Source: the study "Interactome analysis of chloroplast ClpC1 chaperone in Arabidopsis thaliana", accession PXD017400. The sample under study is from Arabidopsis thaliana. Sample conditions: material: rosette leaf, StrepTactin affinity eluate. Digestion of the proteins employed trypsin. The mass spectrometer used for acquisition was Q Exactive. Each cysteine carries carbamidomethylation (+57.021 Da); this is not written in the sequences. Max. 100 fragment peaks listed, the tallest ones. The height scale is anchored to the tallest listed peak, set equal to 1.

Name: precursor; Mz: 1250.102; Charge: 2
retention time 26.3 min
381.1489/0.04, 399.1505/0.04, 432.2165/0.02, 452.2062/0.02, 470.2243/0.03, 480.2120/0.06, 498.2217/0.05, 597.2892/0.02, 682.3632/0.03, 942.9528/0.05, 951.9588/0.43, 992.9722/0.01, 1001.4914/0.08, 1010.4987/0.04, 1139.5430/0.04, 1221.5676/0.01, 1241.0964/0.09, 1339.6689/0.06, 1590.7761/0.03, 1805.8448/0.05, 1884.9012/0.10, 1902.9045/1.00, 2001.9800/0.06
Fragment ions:
432.2165,y4
682.3632,y6 +HL
1010.4987,y9 +AQE
1139.5430,y10 +E
1339.6689,y12 +SL
1590.7761,y15 +GGH
1805.8448,y18 +GGT
1902.9045,y19 +P
951.9588,y19^2
2001.9800,y20 +V
1001.4914,y20^2
399.1505,b4
498.2217,b5 +V
597.2892,b6 +V
1884.9012,y19-H2O
942.9528,y19-H2O^2
992.9722,y20-NH3^2
480.2120,b5-H2O
470.2243,a5
1241.0964,precursor-H2O^2
Likeliest peptide: [Gln->pyro-Glu]-QGETVVPGGTGGHSLEAQEHLAEGR 90%
PTMs: cyclisation to pyroglutamate on the N-terminus; Elemental formula: C104H163N33O39; Calculated mass: 2498.1786 Da; Explained intensity: 97%; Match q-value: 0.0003; Precursor neutral mass: 2498.189 Da